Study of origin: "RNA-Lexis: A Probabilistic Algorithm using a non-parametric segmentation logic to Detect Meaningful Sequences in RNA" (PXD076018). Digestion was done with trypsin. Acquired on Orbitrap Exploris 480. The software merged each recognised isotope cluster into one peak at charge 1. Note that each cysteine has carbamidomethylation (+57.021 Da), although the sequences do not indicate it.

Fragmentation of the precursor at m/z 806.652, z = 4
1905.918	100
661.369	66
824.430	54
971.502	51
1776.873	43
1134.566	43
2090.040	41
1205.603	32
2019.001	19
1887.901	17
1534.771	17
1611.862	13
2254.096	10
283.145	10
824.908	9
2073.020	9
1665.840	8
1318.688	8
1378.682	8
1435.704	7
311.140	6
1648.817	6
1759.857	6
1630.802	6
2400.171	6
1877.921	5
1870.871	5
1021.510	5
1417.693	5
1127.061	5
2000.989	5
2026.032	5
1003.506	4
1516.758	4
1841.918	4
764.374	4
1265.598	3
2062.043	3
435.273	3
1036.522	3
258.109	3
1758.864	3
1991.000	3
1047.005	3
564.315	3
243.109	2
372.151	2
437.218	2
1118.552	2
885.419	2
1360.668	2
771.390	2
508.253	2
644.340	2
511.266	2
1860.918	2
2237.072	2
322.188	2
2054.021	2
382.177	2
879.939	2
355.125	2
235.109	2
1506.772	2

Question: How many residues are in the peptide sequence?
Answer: Residues: 27.

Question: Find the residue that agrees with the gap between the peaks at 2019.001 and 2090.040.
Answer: The residue mass of alanine (A) is 71.037, which matches the gap of 71.039.

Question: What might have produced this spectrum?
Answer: EGIHAQQKEPM(ox)IGVNQELAYFYPELFR
Certainty: very high, 99%
Could also be: nothing close

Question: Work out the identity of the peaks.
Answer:
- int(AY), 235.109
- int(NQ), 243.109
- int(QE), 258.109
- int(YF-CO), 283.145
- int(YF), 311.140
- y2, 322.188
- int(NQE), 372.151
- int(AYF), 382.177
- y3, 435.273
- b4, 437.218
- b5, 508.253
- y4, 564.315
- y5-NH3, 644.340
- y5, 661.369
- b7, 764.374
- y6, 824.430
- b15²⁺, 824.908
- b16-H2O²⁺, 879.939
- y7, 971.502
- b9-H2O, 1003.506
- b9, 1021.510
- b19-H2O²⁺, 1036.522
- b20²⁺, 1127.061
- y8, 1134.566
- y9, 1205.603
- b11, 1265.598
- y10, 1318.688
- b12-H2O, 1360.668
- b12, 1378.682
- b13-H2O, 1417.693
- b13, 1435.704
- a14, 1506.772
- b14-H2O, 1516.758
- b14, 1534.771
- b15-H2O, 1630.802
- b15, 1648.817
- b16-H2O, 1758.864
- b16-NH3, 1759.857
- b16, 1776.873
- b17-CH4SO, 1841.918
- a17, 1877.921
- b17-H2O, 1887.901
- b17, 1905.918
- a18, 1991.000
- b18-H2O, 2000.989
- b18, 2019.001
- b19-CH4SO, 2026.032
- a19, 2062.043
- b19-NH3, 2073.020
- b19, 2090.040
- b21, 2400.171

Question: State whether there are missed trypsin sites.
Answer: Total missed: 1 (after K8).

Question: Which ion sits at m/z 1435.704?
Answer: m/z: 1435.704 | Ion: b13 | Description: the first 13 residues (EGIHAQQKEPMIG), charge 1+